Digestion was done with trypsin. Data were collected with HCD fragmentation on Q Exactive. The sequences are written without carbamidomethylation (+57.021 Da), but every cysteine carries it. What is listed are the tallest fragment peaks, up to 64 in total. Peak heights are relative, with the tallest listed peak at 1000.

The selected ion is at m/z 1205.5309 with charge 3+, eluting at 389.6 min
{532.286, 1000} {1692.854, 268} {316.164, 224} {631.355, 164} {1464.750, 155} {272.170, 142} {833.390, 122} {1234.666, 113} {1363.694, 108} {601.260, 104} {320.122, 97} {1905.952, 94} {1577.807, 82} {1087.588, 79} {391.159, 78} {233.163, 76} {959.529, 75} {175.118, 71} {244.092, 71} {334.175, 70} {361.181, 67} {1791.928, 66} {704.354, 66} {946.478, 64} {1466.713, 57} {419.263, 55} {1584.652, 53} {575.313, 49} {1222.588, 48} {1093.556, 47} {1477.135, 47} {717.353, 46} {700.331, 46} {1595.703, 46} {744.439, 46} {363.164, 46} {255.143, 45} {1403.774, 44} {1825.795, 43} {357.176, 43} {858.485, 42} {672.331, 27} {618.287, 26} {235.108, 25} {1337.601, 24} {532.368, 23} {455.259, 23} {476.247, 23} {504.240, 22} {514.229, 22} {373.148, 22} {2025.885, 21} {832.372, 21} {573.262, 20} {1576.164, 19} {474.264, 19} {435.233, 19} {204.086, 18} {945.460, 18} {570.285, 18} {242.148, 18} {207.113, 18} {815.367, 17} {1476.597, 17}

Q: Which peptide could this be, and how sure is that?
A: VSFISESETDDQNHSITEEEDEFIEETIGER, probability 99%

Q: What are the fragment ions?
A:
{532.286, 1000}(unassigned) {1692.854, 268}(unassigned) {316.164, 224}(b3-H2O) {631.355, 164}(unassigned) {1464.750, 155}(unassigned) {272.170, 142}(unassigned) {833.390, 122}(y7) {1234.666, 113}(unassigned) {1363.694, 108}(unassigned) {601.260, 104}(unassigned) {320.122, 97}(unassigned) {1905.952, 94}(unassigned) {1577.807, 82}(unassigned) {1087.588, 79}(unassigned) {391.159, 78}(unassigned) {233.163, 76}(unassigned) {959.529, 75}(unassigned) {175.118, 71}(y1) {244.092, 71}(unassigned) {334.175, 70}(b3) {361.181, 67}(y3) {1791.928, 66}(unassigned) {704.354, 66}(y6) {946.478, 64}(y8) {1466.713, 57}(unassigned) {419.263, 55}(unassigned) {1584.652, 53}(y27++) {575.313, 49}(y5) {1222.588, 48}(y10) {1093.556, 47}(y9) {1477.135, 47}(unassigned) {717.353, 46}(unassigned) {700.331, 46}(unassigned) {1595.703, 46}(y13) {744.439, 46}(unassigned) {363.164, 46}(unassigned) {255.143, 45}(unassigned) {1403.774, 44}(unassigned) {1825.795, 43}(y15) {357.176, 43}(unassigned) {858.485, 42}(unassigned) {672.331, 27}(unassigned) {618.287, 26}(unassigned) {235.108, 25}(unassigned) {1337.601, 24}(y11) {532.368, 23}(unassigned) {455.259, 23}(unassigned) {476.247, 23}(unassigned) {504.240, 22}(unassigned) {514.229, 22}(unassigned) {373.148, 22}(unassigned) {2025.885, 21}(y17) {832.372, 21}(unassigned) {573.262, 20}(unassigned) {1576.164, 19}(y27-NH3++) {474.264, 19}(y4) {435.233, 19}(unassigned) {204.086, 18}(unassigned) {945.460, 18}(unassigned) {570.285, 18}(unassigned) {242.148, 18}(unassigned) {207.113, 18}(unassigned) {815.367, 17}(unassigned) {1476.597, 17}(y25++)
Another precursor seems to contribute: FDGALNVDLTEFQTNLVPYPR, 2+, precursor 1205.11. Ions: 272.170: y2, 320.122: b3, 391.159: b4, 435.233: y3, 504.240: b5, 532.286: y4, 618.287: b6, 631.355: y5, 717.353: b7, 744.439: y6, 945.460: b9, 959.529: y8, 1087.588: y9, 1363.694: y11, 1692.854: y14, 1791.928: y15, 1905.952: y16